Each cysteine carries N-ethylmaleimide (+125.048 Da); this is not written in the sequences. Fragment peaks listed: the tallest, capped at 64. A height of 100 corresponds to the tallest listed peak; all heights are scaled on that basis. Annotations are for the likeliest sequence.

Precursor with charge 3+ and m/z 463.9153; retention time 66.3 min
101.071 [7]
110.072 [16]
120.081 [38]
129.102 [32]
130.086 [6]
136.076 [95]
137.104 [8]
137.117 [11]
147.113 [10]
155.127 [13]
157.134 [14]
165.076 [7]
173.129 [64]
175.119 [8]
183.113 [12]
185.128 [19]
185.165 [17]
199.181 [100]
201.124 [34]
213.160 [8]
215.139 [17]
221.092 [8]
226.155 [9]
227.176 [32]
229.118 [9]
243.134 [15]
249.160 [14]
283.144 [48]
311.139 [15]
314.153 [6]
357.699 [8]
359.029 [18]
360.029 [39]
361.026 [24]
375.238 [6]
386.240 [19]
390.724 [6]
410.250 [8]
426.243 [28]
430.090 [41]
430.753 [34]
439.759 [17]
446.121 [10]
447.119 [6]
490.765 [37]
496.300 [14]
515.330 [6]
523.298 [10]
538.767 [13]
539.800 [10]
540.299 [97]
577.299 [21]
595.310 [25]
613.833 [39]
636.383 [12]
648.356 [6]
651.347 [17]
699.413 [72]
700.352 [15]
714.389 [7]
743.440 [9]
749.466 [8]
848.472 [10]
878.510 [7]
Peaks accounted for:
155.127  y1 +K[Label:13C(6)15N(2)]
410.250  y4 +PSA
648.356  y6 +HT
848.472  y8 +SI
538.767  y9 2+ +C
595.310  y10 2+ +I
201.124  b2 +TV
137.117  y1-H2O
183.113  b2-H2O
173.129  a2
110.072  immonium H
Likeliest peptide: TVICSIHTPSAK[Label:13C(6)15N(2)] (0.85); or something unlisted (0.15)
Formula: C54[13C]6H100N14[15N]2O19S
Error: +2.0 ppm
Cleavages seen: 6 of 11
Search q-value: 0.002

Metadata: The sample under study is from Drosophila melanogaster. Digest: trypsin. Fragmentation was carried out by HCD, with Q Exactive Plus as the instrument.